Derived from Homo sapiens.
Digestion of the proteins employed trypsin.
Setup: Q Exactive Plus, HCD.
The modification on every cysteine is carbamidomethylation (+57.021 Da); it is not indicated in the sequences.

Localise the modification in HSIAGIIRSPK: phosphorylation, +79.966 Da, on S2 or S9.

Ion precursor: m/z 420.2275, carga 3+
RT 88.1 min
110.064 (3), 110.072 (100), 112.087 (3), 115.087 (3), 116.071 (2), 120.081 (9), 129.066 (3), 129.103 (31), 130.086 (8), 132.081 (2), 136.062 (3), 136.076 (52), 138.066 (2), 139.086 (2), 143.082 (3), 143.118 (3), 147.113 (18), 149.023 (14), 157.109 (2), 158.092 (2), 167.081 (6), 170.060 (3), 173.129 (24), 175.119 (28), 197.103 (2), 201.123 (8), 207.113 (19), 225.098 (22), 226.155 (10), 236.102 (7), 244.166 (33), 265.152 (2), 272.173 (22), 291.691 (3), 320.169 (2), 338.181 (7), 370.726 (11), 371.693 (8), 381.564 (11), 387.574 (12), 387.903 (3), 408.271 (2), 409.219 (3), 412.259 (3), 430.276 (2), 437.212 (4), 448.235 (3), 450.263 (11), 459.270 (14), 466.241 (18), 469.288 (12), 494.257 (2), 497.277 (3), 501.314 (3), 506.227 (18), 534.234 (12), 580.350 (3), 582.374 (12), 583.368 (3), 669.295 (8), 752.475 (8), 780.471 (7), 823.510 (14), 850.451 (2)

b2 at 225.098, b3 at 338.181 and b5 at 466.241 can be explained by S9 but not by S2. Modification site S9, peptide HSIAGIIRS[Phospho]PK.

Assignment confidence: 99%
Assigned peaks: 110.072: Imm-H; 244.166: y2; 129.103: y1-H2O; 173.129: internal-SI-CO; 225.098: b2; 466.241: b5; 147.113: y1; 459.270: b9-H3PO4++; 823.510: y8-H3PO4; 582.374: y5-H3PO4; 469.288: y4-H3PO4; 226.155: y2-H2O; 130.086: y1-NH3; 752.475: y7-H3PO4; 201.123: internal-SI; 338.181: b3; 409.219: b4; 448.235: b5-H2O; 412.259: y8-H3PO4++; 129.066: internal-AG; 291.691: y5-H3PO4++; 112.087: Imm-R-NH3; 850.451: y7; 197.103: a2; 320.169: b3-H2O